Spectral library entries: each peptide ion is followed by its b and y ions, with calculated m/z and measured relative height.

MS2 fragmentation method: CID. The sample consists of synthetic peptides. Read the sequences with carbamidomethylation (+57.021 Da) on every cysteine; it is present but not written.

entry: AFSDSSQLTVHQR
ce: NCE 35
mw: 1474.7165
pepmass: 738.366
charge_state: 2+
MZ: [219.113,303.178,306.145,421.172,440.236,441.251,484.767,508.204,528.283,539.305,585.797,587.280,595.236,629.313,640.353,651.310,702.847,723.294,753.437,836.378,881.495,937.426,968.527,1036.495,1055.559,1170.586,1173.553,1257.618,1301.612]
rel: [2,23,2,4,86,17,6,5,39,47,15,1,3,72,100,3,16,10,47,20,34,8,28,7,18,7,23,13,12]
ann: ["b2+","y2+","b3+","b4+","y3+","y7++","y8++","b5+","y9++","y4+","y10++","b11++","b6+","y11++","y5+","b12++","y12++","b7+","y6+","b8+","y7+","b9+","y8+","b10+","y9+","y10+","b11+","y11+","b12+"]

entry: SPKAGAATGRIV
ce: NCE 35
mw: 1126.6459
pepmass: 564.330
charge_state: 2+
MZ: [185.092,313.187,384.224,441.246,444.293,449.249,472.288,505.791,512.283,520.814,545.341,583.320,616.378,684.367,687.415,744.436,815.473,943.568]
rel: [1,6,15,4,7,11,100,24,9,11,10,4,17,4,8,45,42,6]
ann: ["b2+","b3+","b4+","b5+","y4+","b10++","y10++","b11++","b6+","y11++","y5+","b7+","y6+","b8+","y7+","y8+","y9+","y10+"]

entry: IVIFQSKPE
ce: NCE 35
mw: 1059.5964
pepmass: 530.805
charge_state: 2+
MZ: [213.160,230.624,245.113,326.244,368.187,373.208,424.729,457.279,460.240,473.312,474.263,588.299,601.371,688.403,735.367,816.498,848.451,913.551,947.520]
rel: [48,3,72,24,2,21,48,20,30,23,11,27,37,18,59,86,100,16,5]
ann: ["b2+","y4++","y2+","b3+","y6++","y3+","y7++","b8++","y4+","b4+","y8++","y5+","b5+","b6+","y6+","b7+","y7+","b8+","y8+"]

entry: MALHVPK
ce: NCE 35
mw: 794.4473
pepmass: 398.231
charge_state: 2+
MZ: [147.113,203.085,227.118,240.650,244.166,297.192,316.169,325.178,332.711,343.234,453.228,480.293,552.296,593.377,649.349,664.414]
rel: [7,33,3,3,53,24,12,2,30,24,22,31,63,100,14,69]
ann: ["y1+","b2+","b4++","y4++","y2+","y5++","b3+","b6++","y6++","y3+","b4+","y4+","b5+","y5+","b6+","y6+"]

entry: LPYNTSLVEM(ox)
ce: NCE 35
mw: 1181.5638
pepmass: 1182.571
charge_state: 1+
MZ: [374.207,394.164,488.250,507.248,589.298,594.280,676.330,695.328,789.414,809.371,888.483,972.434,1017.525,1069.487]
rel: [2,3,11,3,20,4,28,7,39,12,100,13,93,13]
ann: ["b3+","y3+","b4+","y4+","b5+","y5+","b6+","y6+","b7+","y7+","b8+","y8+","b9+","y9+"]

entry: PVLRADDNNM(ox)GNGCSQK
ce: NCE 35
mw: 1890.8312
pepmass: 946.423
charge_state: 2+
MZ: [362.203,441.227,466.314,498.249,522.234,537.351,571.767,579.255,652.378,657.299,685.810,693.298,750.320,765.825,767.405,809.341,848.362,881.448,897.355,995.490,1011.398,1125.441,1142.526,1199.547,1240.468,1313.590,1355.495,1370.612,1426.532,1530.642,1617.674,1745.733]
rel: [4,2,9,1,2,6,2,9,47,1,3,4,16,2,100,4,5,10,23,14,3,54,10,5,28,6,2,4,2,2,4,2]
ann: ["y3+","b8++","b4+","b9++","y4+","b5+","b10++","y5+","b6+","b12++","b13++","y6+","y7+","b14++","b7+","b15++","y15++","b8+","y8+","b9+","y9+","y10+","b10+","b11+","y11+","b12+","y12+","b13+","y13+","b14+","b15+","b16+"]

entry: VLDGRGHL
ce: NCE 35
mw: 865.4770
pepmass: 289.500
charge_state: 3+
MZ: [132.102,213.160,270.156,271.158,327.670,328.187,368.198,384.212,385.208]
rel: [2,15,28,15,100,30,9,96,36]
ann: ["y1+","b2+","y5++","b5++","y6++","b3+","b7++","y7++","b4+"]

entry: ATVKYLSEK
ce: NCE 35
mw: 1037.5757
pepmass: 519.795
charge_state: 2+
MZ: [147.113,173.092,200.631,272.160,276.155,338.705,363.187,382.221,384.219,400.255,433.753,446.742,476.271,484.277,563.319,639.335,676.403,763.435,767.430,866.498,892.477]
rel: [3,6,4,4,7,2,26,10,15,5,74,10,24,54,13,100,19,10,78,35,66]
ann: ["y1+","b2+","b4++","b3+","y2+","b6++","y3+","b7++","y6++","b4+","y7++","b8++","y4+","y8++","b5+","y5+","b6+","b7+","y6+","y7+","b8+"]

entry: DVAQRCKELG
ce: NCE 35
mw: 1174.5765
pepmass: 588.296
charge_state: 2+
MZ: [189.123,215.103,286.140,318.166,414.198,429.716,446.261,481.248,494.237,530.782,550.779,570.299,606.292,730.330,762.393,858.425,890.451,961.488,987.468]
rel: [2,14,5,3,2,7,10,48,100,62,75,20,3,9,11,36,9,13,5]
ann: ["y2+","b2+","b3+","y3+","b4+","b7++","y4+","y8++","b8++","y9++","b9++","b5+","y5+","b6+","y6+","b7+","y7+","y8+","b8+"]